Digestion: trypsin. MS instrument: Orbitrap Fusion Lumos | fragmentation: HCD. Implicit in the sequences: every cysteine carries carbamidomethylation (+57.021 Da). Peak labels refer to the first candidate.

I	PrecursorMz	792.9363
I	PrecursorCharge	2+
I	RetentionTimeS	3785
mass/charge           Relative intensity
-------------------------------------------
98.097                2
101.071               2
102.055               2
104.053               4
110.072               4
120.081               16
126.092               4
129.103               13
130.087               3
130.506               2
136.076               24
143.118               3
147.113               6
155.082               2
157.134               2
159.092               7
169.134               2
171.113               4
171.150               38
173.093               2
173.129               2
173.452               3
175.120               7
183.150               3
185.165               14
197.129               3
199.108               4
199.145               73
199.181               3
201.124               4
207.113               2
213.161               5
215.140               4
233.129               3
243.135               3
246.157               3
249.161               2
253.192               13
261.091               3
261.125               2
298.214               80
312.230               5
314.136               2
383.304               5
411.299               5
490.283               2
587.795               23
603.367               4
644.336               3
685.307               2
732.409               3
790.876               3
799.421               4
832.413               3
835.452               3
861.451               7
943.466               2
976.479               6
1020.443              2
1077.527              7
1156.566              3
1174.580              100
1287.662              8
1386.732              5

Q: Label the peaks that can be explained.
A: y1 +R at 175.120; y2 +A at 246.157; y4 +MI at 490.283; y5 +L at 603.367; y6 +E at 732.409; y7 +E at 861.451; y8 +D at 976.479; y9 +T at 1077.527; y10 +P at 1174.580; y10²⁺ at 587.795; y11 +I at 1287.662; y11²⁺ at 644.336; y12 +V at 1386.732; b2 +VV at 199.145; b3 +V at 298.214; b4 +I at 411.299; y10-H2O at 1156.566; b8-H2O at 835.452; a2 at 171.150; a4 at 383.304; int. PT-CO at 171.113; int. VI-CO at 185.165; int. PT at 199.108; int. VI at 213.161; int. EL-CO at 215.140; int. EL at 243.135; int. VVI at 312.230; int. PTD at 314.136; int. PTDEEL at 685.307; immonium E at 102.055; immonium M at 104.053

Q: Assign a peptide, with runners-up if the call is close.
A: VVVIPTDEELMIAR 99%

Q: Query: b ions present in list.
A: b2, b3 and b4.